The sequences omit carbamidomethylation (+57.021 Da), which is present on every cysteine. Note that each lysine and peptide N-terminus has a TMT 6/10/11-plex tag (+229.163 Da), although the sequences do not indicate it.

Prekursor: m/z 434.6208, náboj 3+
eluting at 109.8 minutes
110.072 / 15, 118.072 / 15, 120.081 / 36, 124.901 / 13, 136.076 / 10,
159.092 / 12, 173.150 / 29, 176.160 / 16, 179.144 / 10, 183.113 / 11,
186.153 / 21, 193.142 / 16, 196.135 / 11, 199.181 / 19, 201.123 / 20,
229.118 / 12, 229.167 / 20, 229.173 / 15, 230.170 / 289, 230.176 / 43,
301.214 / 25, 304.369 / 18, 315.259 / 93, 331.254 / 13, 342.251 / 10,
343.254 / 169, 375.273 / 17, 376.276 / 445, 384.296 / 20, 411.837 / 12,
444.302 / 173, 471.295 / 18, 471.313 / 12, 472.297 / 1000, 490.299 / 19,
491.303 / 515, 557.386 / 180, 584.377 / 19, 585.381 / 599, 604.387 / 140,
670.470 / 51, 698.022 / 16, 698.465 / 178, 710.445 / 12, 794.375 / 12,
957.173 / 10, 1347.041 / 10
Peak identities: 376.276 is y1 +K | 491.303 is y2 +D | 604.387 is y3 +I | 343.254 is b1 +L | 472.297 is b2 +E | 585.381 is b3 +L | 698.465 is b4 +L | 471.295 is y6-18(2+) | 315.259 is a1 | 444.302 is a2 | 557.386 is a3 | 670.470 is a4 | 201.123 is int. ID-28 | 229.118 is int. ID | 230.170 is intact tag
Sequence: LELLIDK - almost certain
Precursor mass error: +2.6 ppm
Bond coverage: 6 of 6
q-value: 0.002
Organism: Homo sapiens
Measured neutral mass: 1300.841 Da
Stretches of unproven order: none

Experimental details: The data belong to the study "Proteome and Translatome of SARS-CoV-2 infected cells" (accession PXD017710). The sample was prepared from Homo sapiens. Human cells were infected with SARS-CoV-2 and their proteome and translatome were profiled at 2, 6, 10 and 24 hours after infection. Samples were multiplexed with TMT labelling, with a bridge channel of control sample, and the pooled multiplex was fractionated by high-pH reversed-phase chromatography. The sample: run type: fraction series; material: cells; fraction: 5. Peptides were generated by digestion with trypsin. Spectra were recorded on Q Exactive HF using HCD fragmentation.